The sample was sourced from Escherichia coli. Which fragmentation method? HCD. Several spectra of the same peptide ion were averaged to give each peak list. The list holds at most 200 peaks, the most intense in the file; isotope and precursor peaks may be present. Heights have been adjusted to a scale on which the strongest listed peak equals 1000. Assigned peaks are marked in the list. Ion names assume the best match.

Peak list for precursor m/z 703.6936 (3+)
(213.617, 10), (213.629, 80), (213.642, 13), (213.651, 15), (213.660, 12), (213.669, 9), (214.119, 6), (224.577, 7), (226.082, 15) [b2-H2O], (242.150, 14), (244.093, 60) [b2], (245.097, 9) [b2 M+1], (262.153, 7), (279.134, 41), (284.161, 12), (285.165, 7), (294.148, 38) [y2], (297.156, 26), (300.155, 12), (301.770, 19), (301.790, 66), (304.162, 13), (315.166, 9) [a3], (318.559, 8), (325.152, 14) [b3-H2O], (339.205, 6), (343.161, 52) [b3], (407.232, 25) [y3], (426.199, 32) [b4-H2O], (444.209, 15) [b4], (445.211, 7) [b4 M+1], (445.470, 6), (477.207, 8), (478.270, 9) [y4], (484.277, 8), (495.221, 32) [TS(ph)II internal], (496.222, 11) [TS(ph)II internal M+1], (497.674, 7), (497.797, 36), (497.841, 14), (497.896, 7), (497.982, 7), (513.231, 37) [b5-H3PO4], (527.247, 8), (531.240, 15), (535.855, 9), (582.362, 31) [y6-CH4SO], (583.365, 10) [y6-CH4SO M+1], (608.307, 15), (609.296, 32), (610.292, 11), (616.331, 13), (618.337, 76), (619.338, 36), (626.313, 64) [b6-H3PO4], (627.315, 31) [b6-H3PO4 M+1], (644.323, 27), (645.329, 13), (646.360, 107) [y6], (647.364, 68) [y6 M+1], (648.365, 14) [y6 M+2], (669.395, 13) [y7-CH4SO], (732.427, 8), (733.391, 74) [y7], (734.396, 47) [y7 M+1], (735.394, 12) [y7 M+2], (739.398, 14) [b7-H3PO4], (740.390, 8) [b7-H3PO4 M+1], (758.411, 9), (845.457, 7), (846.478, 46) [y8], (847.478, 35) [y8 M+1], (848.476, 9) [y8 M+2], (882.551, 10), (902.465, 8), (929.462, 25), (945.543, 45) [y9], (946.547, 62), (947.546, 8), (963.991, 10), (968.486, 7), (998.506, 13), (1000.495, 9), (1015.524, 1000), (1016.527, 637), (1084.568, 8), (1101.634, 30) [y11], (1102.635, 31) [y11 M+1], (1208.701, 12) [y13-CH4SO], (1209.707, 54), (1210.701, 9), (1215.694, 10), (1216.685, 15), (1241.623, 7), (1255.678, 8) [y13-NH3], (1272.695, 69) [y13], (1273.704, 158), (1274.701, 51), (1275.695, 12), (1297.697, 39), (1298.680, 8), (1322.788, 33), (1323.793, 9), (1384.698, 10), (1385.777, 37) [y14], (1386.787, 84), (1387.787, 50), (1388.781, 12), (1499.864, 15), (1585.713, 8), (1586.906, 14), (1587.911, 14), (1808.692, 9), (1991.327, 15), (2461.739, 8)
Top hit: ENVTS(ph)IIGNGVVLSPAALM(ox)K (prob. 0.90) or ENVT(ph)SIIGNGVVLSPAALM(ox)K (prob. 0.10)
The fragments leave the site open.
Modified residues: phosphorylation on S5 and oxidation on M19
Molecular formula: C88H154N23O32PS
Theoretical neutral mass: 2108.0589 Da
Share of listed intensity explained: 27%
Backbone bonds with an ion: 13 of 19
From protein: Adenylosuccinate synthetase (purA, P0A7D4)
Position in protein: 63-82
Species: Escherichia coli